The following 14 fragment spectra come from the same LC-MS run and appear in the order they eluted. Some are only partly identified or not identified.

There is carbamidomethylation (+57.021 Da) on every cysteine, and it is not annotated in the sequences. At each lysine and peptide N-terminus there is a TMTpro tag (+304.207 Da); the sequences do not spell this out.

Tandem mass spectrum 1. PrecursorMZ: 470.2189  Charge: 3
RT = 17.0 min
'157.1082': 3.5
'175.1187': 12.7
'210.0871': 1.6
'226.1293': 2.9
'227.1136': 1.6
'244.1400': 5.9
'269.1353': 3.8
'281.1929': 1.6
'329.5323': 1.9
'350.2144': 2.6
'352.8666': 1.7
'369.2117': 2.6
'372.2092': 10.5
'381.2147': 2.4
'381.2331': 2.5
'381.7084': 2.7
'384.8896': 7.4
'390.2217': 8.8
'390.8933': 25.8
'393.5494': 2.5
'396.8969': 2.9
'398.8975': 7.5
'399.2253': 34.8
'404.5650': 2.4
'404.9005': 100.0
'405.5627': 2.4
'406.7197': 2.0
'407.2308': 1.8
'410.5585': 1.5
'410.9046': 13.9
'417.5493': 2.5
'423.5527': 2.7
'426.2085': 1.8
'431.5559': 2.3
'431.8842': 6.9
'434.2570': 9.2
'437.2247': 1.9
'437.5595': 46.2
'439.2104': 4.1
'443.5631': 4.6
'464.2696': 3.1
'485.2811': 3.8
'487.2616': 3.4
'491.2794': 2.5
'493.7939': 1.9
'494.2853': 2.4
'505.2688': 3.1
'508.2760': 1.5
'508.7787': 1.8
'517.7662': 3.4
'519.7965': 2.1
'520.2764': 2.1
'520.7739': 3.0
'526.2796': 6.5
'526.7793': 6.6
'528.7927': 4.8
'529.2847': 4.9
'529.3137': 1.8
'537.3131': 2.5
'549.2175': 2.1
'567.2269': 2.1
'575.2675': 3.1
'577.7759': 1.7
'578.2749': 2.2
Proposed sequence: EGPRS(ph)RS(ph)R (75%)
Observed mass: 1407.635 Da
Fragment assignments: 175.1187 = y1, 434.2570 = b1, 491.2794 = b2, 157.1082 = y1-H2O, 244.1400 = y2-H3PO4, 439.2104 = y7-H3PO4++, 407.2308 = b5-H3PO4++, 485.2811 = b6-H3PO4++, 437.5595 = precursor-H3PO4+++

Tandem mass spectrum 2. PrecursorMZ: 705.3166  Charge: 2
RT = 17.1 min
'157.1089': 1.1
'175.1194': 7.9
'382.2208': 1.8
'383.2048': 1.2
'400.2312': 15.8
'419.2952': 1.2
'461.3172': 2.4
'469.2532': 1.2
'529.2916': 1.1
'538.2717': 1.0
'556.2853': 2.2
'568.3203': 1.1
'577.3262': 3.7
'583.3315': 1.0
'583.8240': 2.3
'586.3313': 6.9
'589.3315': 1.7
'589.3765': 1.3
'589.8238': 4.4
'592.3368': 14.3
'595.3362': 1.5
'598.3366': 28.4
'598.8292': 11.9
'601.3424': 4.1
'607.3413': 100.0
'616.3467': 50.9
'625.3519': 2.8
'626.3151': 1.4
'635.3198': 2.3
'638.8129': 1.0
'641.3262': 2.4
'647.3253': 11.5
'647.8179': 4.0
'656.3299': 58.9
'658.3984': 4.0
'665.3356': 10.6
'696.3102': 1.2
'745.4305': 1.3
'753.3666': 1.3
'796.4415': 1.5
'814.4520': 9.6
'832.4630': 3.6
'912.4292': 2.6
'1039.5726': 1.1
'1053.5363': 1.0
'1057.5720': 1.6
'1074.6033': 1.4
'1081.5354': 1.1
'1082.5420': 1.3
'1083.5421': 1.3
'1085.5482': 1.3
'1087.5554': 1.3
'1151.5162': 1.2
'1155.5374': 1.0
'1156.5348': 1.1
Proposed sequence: RGAS(ph)SS(ph)PQR (95%)
Theoretical neutral mass: 1408.6186 Da; Organism: Homo sapiens; Observed mass: 1408.619 Da
Fragment assignments: 175.1194 = y1, 400.2312 = y3, 461.3172 = b1, 589.3765 = b3, 157.1089 = y1-H2O, 382.2208 = y3-H2O, 383.2048 = y3-NH3, 469.2532 = y4-H3PO4, 556.2853 = y5-H3PO4, 658.3984 = b4-H3PO4, 745.4305 = b5-H3PO4, 912.4292 = b6-H3PO4, 656.3299 = precursor-H3PO4++, 696.3102 = precursor-H2O++

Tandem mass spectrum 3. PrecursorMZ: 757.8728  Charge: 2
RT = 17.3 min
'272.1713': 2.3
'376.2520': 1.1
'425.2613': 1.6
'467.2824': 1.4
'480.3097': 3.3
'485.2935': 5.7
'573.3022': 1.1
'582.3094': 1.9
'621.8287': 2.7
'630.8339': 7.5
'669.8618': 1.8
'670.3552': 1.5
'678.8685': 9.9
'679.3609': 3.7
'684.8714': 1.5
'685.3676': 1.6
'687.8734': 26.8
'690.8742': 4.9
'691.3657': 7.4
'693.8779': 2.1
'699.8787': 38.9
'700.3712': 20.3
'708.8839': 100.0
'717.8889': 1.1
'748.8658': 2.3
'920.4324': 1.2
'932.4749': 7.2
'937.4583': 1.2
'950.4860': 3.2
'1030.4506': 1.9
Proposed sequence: AS(ph)SREDGRPR (45%) or ASS(ph)REDGRPR (45%)
The doubt is over which residue is modified.
Organism: Homo sapiens; Observed mass: 1513.731 Da
Fragment assignments (top candidate): 272.1713 = y2, 485.2935 = y4, 376.2520 = b1, 1030.4506 = b6, 467.2824 = y4-H2O, 582.3094 = y5-H2O, 932.4749 = b6-H3PO4, 573.3022 = b8-H3PO4++, 621.8287 = b9-H3PO4++, 708.8839 = precursor-H3PO4++, 748.8658 = precursor-H2O++

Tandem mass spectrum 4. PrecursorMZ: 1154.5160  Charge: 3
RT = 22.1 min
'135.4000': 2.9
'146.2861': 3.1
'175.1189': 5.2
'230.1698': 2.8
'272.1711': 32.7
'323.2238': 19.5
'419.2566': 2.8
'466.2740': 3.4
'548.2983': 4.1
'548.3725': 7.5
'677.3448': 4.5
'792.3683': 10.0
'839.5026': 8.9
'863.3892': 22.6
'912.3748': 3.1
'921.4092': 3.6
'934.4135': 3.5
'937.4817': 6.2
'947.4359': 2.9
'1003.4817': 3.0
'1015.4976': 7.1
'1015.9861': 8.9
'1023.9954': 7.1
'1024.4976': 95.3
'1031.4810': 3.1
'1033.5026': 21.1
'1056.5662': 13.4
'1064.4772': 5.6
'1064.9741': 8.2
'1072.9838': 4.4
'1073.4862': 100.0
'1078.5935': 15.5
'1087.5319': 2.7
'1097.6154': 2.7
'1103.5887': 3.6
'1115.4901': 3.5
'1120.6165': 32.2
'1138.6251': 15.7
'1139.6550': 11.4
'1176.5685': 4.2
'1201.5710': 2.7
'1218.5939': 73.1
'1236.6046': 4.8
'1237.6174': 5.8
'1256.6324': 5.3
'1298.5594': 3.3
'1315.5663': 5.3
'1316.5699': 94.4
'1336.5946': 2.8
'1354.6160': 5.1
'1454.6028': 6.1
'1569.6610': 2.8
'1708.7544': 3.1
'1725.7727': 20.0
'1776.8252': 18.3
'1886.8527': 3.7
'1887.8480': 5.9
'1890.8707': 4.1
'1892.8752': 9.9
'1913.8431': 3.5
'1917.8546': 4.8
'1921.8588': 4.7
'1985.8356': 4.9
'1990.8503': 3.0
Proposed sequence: unknown
Observed mass: 3460.526 Da

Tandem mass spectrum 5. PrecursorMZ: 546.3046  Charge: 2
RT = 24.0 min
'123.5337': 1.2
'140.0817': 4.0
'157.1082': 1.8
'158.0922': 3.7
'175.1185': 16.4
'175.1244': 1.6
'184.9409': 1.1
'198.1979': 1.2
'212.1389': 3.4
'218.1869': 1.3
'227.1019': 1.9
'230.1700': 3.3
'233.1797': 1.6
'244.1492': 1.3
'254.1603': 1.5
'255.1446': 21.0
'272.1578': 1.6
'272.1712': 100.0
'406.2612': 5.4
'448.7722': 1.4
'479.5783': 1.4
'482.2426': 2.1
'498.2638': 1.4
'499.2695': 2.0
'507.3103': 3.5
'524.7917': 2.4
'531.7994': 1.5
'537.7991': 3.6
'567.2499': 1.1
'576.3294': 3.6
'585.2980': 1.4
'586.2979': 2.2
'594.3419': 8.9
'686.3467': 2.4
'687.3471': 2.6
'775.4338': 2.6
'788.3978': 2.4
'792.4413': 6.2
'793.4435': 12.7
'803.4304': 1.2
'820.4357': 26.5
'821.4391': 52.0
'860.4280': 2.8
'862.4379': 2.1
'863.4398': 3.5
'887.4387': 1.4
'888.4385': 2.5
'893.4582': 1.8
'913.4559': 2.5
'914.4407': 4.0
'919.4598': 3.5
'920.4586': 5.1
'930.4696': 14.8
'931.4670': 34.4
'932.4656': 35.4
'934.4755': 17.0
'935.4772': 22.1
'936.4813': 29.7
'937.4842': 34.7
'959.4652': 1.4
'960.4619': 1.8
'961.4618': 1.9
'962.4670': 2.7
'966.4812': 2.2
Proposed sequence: TTSPEPR (98%)
Theoretical neutral mass: 1090.5943 Da; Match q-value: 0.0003; Organism: Homo sapiens; Observed mass: 1090.595 Da
Fragment assignments: 175.1185 = y1, 272.1712 = y2, 498.2638 = y4, 585.2980 = y5, 686.3467 = y6, 406.2612 = b1, 507.3103 = b2, 594.3419 = b3, 820.4357 = b5, 157.1082 = y1-H2O, 158.0922 = y1-NH3, 254.1603 = y2-H2O, 255.1446 = y2-NH3, 576.3294 = b3-H2O, 792.4413 = a5

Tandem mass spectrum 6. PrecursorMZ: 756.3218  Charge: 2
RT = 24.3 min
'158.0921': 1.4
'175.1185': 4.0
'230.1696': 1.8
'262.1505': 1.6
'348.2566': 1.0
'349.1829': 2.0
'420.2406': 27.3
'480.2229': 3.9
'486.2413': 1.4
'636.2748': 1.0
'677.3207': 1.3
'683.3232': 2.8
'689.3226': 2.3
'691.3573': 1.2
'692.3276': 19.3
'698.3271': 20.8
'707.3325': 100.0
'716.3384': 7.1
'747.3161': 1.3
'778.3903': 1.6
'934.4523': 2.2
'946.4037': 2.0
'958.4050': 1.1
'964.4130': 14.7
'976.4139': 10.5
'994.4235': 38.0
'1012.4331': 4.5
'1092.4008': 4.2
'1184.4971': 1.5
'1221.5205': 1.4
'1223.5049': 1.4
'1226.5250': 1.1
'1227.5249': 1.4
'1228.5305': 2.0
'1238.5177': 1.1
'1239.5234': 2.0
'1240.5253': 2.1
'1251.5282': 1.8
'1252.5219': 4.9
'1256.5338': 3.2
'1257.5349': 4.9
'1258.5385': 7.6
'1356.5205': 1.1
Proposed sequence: DPSSSS(ph)SMSSR (50%) or DPSSSSS(ph)MSSR (45%)
The doubt is over which residue is modified.
Organism: Homo sapiens; Observed mass: 1510.629 Da
Fragment assignments (top candidate): 175.1185 = y1, 262.1505 = y2, 349.1829 = y3, 480.2229 = y4, 1092.4008 = y10, 420.2406 = b1, 691.3573 = b4, 778.3903 = b5, 158.0921 = y1-NH3, 636.2748 = y6-H3PO4, 994.4235 = y10-H3PO4, 707.3325 = precursor-H3PO4++, 747.3161 = precursor-H2O++

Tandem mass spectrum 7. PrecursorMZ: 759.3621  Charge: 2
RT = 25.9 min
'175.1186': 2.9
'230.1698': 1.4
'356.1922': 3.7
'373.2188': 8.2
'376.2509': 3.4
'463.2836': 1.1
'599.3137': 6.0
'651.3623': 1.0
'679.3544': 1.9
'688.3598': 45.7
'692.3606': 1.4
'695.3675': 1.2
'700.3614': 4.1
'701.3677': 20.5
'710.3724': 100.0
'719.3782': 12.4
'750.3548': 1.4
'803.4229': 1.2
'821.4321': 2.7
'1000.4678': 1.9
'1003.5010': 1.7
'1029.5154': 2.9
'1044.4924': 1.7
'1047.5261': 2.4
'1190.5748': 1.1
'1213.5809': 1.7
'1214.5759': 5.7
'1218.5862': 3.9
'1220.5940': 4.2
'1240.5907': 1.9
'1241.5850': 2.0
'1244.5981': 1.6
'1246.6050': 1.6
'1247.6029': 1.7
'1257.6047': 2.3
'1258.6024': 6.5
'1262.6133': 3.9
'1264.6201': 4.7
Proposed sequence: ASSTS(ph)TPEPTR (90%)
Theoretical neutral mass: 1516.7095 Da; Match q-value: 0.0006; Organism: Homo sapiens; Observed mass: 1516.710 Da
Fragment assignments: 175.1186 = y1, 373.2188 = y3, 599.3137 = y5, 700.3614 = y6, 376.2509 = b1, 463.2836 = b2, 651.3623 = b4, 356.1922 = y3-NH3, 1044.4924 = y10-H3PO4, 821.4321 = b6-H3PO4, 1047.5261 = b8-H3PO4, 710.3724 = precursor-H3PO4++, 750.3548 = precursor-H2O++

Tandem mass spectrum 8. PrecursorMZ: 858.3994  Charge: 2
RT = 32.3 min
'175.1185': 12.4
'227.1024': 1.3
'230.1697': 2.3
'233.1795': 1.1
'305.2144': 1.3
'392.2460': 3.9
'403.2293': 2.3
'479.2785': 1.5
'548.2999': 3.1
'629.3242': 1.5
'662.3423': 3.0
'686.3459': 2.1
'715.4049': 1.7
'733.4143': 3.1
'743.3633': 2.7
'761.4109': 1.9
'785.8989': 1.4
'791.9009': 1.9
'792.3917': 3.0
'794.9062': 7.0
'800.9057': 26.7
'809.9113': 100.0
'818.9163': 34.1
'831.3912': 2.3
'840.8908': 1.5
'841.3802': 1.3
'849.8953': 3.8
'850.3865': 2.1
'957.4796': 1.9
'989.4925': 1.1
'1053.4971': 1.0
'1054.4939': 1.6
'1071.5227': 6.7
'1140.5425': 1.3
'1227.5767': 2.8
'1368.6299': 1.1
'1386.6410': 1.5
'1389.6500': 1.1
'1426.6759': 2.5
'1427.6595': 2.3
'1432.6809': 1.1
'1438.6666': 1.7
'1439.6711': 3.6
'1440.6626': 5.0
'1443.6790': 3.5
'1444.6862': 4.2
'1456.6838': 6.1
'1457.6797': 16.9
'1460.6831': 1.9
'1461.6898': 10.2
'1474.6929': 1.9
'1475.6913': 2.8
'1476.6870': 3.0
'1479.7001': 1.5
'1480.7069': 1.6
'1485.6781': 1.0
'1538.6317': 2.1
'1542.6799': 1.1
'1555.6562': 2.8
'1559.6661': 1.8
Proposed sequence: SSS(ph)NVNGGPELDR (85%)
Theoretical neutral mass: 1714.7848 Da; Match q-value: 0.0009; Organism: Homo sapiens; Observed mass: 1714.784 Da
Fragment assignments: 175.1185 = y1, 403.2293 = y3, 629.3242 = y5, 686.3459 = y6, 743.3633 = y7, 392.2460 = b1, 479.2785 = b2, 1053.4971 = y10-NH3, 548.2999 = b3-H3PO4, 662.3423 = b4-H3PO4, 761.4109 = b5-H3PO4, 841.3802 = b5-H2O, 989.4925 = b8-H3PO4, 305.2144 = tag ion

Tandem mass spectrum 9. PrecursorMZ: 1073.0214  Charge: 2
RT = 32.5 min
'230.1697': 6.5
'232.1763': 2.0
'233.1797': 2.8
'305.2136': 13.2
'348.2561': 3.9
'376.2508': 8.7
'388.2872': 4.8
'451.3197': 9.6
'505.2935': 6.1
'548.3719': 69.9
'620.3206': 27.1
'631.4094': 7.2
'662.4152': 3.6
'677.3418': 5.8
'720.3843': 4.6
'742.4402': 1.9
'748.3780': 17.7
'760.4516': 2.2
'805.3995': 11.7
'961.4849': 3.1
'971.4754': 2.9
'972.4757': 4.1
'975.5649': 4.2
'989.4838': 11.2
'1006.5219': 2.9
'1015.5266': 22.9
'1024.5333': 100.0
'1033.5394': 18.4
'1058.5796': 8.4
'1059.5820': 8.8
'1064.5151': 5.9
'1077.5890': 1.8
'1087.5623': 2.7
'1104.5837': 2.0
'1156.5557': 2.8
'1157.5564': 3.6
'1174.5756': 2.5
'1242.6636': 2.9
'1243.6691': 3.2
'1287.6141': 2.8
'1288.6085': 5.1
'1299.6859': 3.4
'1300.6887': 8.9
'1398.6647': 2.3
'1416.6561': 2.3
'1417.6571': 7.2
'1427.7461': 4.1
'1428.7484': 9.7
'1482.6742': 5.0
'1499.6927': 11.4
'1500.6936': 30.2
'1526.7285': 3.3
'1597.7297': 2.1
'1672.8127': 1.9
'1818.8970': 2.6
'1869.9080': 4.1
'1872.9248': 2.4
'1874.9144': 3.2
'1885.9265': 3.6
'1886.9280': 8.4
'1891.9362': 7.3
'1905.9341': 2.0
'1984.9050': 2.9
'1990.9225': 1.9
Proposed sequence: unknown
Observed mass: 2144.028 Da

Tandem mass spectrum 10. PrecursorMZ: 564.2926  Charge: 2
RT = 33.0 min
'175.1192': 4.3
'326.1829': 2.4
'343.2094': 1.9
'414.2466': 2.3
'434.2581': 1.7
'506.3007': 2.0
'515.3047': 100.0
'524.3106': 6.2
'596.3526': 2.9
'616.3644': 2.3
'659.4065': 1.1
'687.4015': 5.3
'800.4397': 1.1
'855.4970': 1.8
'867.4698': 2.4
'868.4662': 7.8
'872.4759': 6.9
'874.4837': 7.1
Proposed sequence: ELS(ph)APAR (85%)
Theoretical neutral mass: 1126.5708 Da; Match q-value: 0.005; Organism: Homo sapiens; Observed mass: 1126.571 Da
Fragment assignments: 175.1192 = y1, 343.2094 = y3, 414.2466 = y4, 434.2581 = b1, 326.1829 = y3-NH3, 596.3526 = y6-H3PO4, 616.3644 = b3-H3PO4, 687.4015 = b4-H3PO4, 855.4970 = b6-H3PO4, 515.3047 = precursor-H3PO4++

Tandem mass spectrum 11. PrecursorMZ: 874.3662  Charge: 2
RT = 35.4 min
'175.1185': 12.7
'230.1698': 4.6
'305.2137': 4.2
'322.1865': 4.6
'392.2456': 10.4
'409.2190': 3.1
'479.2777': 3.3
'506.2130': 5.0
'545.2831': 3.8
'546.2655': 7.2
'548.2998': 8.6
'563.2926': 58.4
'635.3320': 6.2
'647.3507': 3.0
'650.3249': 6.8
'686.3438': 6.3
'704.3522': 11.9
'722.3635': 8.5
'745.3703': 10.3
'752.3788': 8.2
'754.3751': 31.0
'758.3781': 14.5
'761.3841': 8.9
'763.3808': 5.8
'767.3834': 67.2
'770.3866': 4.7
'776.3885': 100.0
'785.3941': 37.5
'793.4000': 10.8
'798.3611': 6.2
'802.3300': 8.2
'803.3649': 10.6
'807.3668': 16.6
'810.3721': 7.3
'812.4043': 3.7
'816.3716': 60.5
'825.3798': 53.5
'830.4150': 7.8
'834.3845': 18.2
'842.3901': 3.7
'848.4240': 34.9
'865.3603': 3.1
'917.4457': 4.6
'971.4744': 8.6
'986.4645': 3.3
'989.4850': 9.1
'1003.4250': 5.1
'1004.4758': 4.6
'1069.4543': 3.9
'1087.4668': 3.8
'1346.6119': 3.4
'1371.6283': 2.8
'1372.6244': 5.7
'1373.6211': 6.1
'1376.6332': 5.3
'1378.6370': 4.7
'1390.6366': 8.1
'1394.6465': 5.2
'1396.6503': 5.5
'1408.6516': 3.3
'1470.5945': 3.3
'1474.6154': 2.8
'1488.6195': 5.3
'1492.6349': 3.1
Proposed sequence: SSS(ph)SS(ph)PTSPGSFR (90%)
Theoretical neutral mass: 1746.7188 Da; Organism: Homo sapiens; Observed mass: 1746.718 Da
Fragment assignments: 175.1185 = y1, 322.1865 = y2, 409.2190 = y3, 563.2926 = y5, 650.3249 = y6, 848.4240 = y8, 392.2456 = b1, 479.2777 = b2, 545.2831 = y5-H2O, 546.2655 = y5-NH3, 830.4150 = y8-H2O, 917.4457 = y9-H3PO4, 1004.4758 = y10-H3PO4, 548.2998 = b3-H3PO4, 635.3320 = b4-H3PO4, 802.3300 = b5-H3PO4, 1087.4668 = b8-H3PO4, 825.3798 = precursor-H3PO4++, 865.3603 = precursor-H2O++, 305.2137 = tag ion

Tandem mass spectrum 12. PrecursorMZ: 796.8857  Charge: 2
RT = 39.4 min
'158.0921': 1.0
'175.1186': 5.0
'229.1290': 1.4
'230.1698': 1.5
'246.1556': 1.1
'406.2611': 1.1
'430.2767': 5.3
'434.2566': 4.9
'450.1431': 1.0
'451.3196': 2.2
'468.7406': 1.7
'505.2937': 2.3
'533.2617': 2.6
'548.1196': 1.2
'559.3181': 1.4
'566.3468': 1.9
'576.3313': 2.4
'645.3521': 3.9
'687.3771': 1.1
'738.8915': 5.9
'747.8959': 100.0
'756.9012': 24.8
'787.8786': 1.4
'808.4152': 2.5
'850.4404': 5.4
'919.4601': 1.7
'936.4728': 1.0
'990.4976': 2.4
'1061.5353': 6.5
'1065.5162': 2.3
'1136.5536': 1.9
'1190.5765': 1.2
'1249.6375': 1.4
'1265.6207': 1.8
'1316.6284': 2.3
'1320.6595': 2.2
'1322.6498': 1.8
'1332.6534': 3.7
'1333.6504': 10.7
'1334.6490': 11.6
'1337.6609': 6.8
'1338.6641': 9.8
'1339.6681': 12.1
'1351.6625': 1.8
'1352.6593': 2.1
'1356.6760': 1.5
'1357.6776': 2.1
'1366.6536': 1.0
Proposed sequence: EAAS(ph)YQEALAR (99%)
Theoretical neutral mass: 1591.7568 Da; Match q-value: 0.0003; Organism: Homo sapiens; Observed mass: 1591.757 Da
Fragment assignments: 175.1186 = y1, 246.1556 = y2, 430.2767 = y4, 559.3181 = y5, 687.3771 = y6, 850.4404 = y7, 434.2566 = b1, 505.2937 = b2, 576.3313 = b3, 158.0921 = y1-NH3, 229.1290 = y2-NH3, 919.4601 = y8-H3PO4, 990.4976 = y9-H3PO4, 1061.5353 = y10-H3PO4, 645.3521 = b4-H3PO4, 808.4152 = b5-H3PO4, 936.4728 = b6-H3PO4, 1065.5162 = b7-H3PO4, 1136.5536 = b8-H3PO4, 1249.6375 = b9-H3PO4, 406.2611 = a1, 747.8959 = precursor-H3PO4++, 787.8786 = precursor-H2O++

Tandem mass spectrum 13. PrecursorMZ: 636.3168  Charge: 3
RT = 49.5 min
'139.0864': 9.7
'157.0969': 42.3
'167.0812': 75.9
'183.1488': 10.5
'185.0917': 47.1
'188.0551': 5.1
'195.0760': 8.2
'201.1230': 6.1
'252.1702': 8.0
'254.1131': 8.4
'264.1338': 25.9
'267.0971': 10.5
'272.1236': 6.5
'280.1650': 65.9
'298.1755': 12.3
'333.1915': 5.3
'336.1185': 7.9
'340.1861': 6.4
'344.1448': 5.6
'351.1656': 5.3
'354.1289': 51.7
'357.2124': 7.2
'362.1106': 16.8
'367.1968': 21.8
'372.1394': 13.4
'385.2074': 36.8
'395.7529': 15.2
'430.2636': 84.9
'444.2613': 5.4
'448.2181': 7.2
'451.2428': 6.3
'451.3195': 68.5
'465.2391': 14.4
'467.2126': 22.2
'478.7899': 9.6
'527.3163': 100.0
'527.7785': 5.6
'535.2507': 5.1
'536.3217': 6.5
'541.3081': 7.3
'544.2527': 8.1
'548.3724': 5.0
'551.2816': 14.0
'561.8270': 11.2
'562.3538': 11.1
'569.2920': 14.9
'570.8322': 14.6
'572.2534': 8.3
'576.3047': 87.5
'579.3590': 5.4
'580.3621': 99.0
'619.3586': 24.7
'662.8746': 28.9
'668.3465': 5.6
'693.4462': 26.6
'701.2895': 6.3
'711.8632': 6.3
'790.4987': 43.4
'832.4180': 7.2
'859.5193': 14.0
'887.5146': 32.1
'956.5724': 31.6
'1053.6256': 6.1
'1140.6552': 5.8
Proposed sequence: unidentified
Observed mass: 1905.929 Da

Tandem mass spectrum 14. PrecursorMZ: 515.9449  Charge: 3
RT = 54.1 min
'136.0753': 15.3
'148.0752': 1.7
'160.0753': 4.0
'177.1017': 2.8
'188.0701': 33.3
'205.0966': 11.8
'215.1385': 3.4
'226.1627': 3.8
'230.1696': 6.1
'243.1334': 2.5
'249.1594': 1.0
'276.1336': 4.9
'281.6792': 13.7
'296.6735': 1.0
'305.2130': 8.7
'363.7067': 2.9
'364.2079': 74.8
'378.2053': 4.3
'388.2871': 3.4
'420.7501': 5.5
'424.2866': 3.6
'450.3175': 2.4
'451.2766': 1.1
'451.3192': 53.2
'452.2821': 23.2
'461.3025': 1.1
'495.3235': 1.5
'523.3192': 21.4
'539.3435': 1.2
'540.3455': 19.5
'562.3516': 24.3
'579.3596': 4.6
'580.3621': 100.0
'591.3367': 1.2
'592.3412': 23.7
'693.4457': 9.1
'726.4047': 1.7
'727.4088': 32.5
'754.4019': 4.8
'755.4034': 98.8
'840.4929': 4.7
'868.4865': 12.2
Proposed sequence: FAS(ph)YIEK (99%)
Theoretical neutral mass: 1544.8137 Da; Organism: Homo sapiens; Observed mass: 1544.813 Da
Fragment assignments: 451.3192 = y1, 226.1627 = y1++, 580.3621 = y2, 693.4457 = y3, 452.2821 = b1, 523.3192 = b2, 562.3516 = y2-H2O, 281.6792 = y2-H2O++, 592.3412 = b3-H3PO4, 755.4034 = b4-H3PO4, 868.4865 = b5-H3PO4, 424.2866 = a1, 495.3235 = a2, 215.1385 = internal IE-CO, 243.1334 = internal IE, 136.0753 = Imm-Y, 305.2130 = tag ion

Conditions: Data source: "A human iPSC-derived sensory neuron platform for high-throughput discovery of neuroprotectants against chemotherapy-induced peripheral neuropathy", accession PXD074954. Source organism: Homo sapiens. The sample: run type: fraction series; extract: Fe-NTA phosphopeptide enrichment; fraction: 7. The digesting enzyme was trypsin. Run on Orbitrap Ascend, fragmented with HCD.